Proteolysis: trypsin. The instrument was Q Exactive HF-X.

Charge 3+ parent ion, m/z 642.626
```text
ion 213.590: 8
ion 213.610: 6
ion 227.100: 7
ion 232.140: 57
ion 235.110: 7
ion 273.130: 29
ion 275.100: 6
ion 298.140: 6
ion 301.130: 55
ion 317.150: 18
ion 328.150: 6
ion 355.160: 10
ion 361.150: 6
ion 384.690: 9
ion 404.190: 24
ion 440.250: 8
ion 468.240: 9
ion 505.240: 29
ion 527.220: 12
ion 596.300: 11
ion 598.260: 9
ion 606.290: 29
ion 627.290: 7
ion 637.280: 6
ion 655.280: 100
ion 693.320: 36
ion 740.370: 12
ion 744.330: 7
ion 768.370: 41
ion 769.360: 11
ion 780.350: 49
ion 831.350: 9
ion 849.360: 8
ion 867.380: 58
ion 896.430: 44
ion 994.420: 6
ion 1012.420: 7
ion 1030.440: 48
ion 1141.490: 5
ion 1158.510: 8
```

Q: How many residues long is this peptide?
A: The peptide is 18 residues long.

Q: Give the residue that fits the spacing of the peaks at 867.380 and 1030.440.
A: Difference 163.060, in line with tyrosine (Y) (residue mass 163.063).

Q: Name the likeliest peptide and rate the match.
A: HYPEAGIQYSSSTTGDGR 99%

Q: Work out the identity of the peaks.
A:
- y2, 232.140
- a2, 273.130
- int PEA, 298.140
- b2, 301.130
- b6++, 328.150
- int PEAG, 355.160
- b7++, 384.690
- y4, 404.190
- y5, 505.240
- b4, 527.220
- b5, 598.260
- y6, 606.290
- y12-H2O++, 627.290
- b6-H2O, 637.280
- b6, 655.280
- y7, 693.320
- a7, 740.370
- b7, 768.370
- y8, 780.350
- y9-H2O, 849.360
- y9, 867.380
- b8, 896.430
- y10-H2O, 1012.420
- y10, 1030.440
- y11-NH3, 1141.490
- y11, 1158.510

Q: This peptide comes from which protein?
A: NADH dehydrogenase [ubiquinone] 1 alpha subcomplex subunit 10, mitochondrial (Ndufa10, Q561S0), residues 85 to 102 (other genes whose proteins hold it: 1).

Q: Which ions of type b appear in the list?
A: b2, b4, b5, b6, b7 and b8.

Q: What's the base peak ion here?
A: The annotation at m/z 655.280 is b6, which stands for the first 6 residues (HYPEAG), charge 1+.

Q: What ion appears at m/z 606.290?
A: You are looking at y6 at m/z 606.290, which corresponds to the last 6 residues (TTGDGR), charge 1+.